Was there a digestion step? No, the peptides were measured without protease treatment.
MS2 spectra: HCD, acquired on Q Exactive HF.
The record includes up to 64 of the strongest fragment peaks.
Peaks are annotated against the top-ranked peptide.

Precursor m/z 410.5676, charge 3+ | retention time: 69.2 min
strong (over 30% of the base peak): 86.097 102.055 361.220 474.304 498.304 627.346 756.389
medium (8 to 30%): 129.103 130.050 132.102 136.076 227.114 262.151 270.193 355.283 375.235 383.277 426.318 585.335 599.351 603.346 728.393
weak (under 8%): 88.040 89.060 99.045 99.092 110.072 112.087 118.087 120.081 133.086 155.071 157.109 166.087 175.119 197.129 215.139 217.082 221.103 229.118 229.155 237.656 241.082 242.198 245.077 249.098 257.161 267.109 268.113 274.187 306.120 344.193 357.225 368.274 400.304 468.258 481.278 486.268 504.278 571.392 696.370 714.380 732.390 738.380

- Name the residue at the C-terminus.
  Valine [V].

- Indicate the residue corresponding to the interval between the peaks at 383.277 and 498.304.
  The gap amounts to 115.027; the matching residue is aspartate (D) at residue mass 115.027.

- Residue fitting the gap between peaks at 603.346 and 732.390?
  Taking the difference yields 129.044, in agreement with glutamate (E), residue mass 129.043.

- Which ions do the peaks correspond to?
  118.087 [y1+ +V]; 274.187 [y2+ +R]; 361.220 [y3+ +S]; 474.304 [y4+ +I]; 237.656 [y4++]; 603.346 [y5+ +E]; 732.390 [y6+ +E]; 270.193 [b2+ +RL]; 383.277 [b3+ +L]; 498.304 [b4+ +D]; 627.346 [b5+ +E]; 756.389 [b6+ +E]; 257.161 [y2-NH3+]; 344.193 [y3-NH3+]; 585.335 [y5-H2O+]; 714.380 [y6-H2O+]; 481.278 [b4-NH3+]; 738.380 [b6-H2O+]; 242.198 [a2+]; 355.283 [a3+]; 599.351 [a5+]; 728.393 [a6+]; 217.082 [int. DE-CO]; 229.118 [int. LD]; 245.077 [int. DE]; 357.225 [int. ISR]; 486.268 [int. EISR]; 86.097 [immonium L/I]; 88.040 [immonium D]; 102.055 [immonium E]; 112.087 [immonium R-NH3]

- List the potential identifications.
  RLLDEEISRV [99%]

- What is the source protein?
  KH domain-containing RNA-binding protein QKI (QKI, Q96PU8), residues 43 to 52.